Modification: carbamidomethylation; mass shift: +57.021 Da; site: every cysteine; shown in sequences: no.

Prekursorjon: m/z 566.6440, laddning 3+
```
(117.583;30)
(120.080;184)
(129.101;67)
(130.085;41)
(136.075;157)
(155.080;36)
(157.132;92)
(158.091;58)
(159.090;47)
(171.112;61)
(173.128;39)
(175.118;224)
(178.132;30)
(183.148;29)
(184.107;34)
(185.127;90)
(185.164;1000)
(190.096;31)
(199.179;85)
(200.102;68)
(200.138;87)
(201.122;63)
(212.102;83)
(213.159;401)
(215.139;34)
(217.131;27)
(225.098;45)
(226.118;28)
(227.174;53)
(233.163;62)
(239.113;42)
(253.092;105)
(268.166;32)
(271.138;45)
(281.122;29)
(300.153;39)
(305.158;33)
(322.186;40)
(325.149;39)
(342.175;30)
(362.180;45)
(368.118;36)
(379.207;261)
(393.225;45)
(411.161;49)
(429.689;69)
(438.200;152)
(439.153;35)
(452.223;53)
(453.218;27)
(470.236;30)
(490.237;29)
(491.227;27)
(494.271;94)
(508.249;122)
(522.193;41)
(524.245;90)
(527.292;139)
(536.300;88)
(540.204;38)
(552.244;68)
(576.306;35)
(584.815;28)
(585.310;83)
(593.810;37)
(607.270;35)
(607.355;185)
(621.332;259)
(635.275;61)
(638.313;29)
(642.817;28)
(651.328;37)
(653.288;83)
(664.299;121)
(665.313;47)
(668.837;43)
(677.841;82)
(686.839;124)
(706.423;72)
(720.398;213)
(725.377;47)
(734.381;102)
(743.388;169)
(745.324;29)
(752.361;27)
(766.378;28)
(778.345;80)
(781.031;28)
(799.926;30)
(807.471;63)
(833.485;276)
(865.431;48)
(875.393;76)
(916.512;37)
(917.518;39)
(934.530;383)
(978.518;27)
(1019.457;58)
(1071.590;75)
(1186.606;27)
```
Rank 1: VLLADDHTLVLEGFR - 0.99
Molecular formula: C77H124N20O23
Precursor error: -2.7 ppm
Share of listed intensity explained: 62%
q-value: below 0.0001
Observed mass: 1696.910 Da
Residues whose order the peaks leave open: none
Matched peaks: [(175.118, "y1"), (322.186, "y2"), (379.207, "y3"), (508.249, "y4"), (621.332, "y5"), (720.398, "y6"), (833.485, "y7"), (934.530, "y8"), (1071.590, "y9"), (536.300, "y9 2+"), (1186.606, "y10"), (593.810, "y10 2+"), (651.328, "y11 2+"), (686.839, "y12 2+"), (743.388, "y13 2+"), (799.926, "y14 2+"), (213.159, "b2"), (865.431, "b8"), (978.518, "b9"), (158.091, "y1-NH3"), (305.158, "y2-NH3"), (362.180, "y3-NH3"), (490.237, "y4-H2O"), (491.227, "y4-NH3"), (916.512, "y8-H2O"), (527.292, "y9-H2O 2+"), (642.817, "y11-NH3 2+"), (677.841, "y12-H2O 2+"), (734.381, "y13-H2O 2+"), (185.164, "a2"), (157.132, "internal-LA-CO"), (185.127, "internal-LA"), (199.179, "internal-LL-CO"), (215.139, "internal-TL"), (225.098, "internal-DH-CO"), (227.174, "internal-LL"), (239.113, "internal-HT"), (253.092, "internal-DH"), (300.153, "internal-LAD"), (368.118, "internal-DDH"), (439.153, "internal-ADDH"), (120.080, "F immonium"), (917.518, "y8-H2O iso1")]

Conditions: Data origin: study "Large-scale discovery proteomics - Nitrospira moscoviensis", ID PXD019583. The analysed material came from Nitrospira moscoviensis. Conditions of this sample: run type: fraction series; strain: M-1; genome: NZ_CP011801.1; material: cells; medium: NOB mineral salts medium with nitrite; setting: membrane bioreactor, steady state; extract: soluble protein fraction, high pH reversed-phase fractionated; fraction: high pH fraction 8. The protease here was trypsin. Spectrometer: Q Exactive.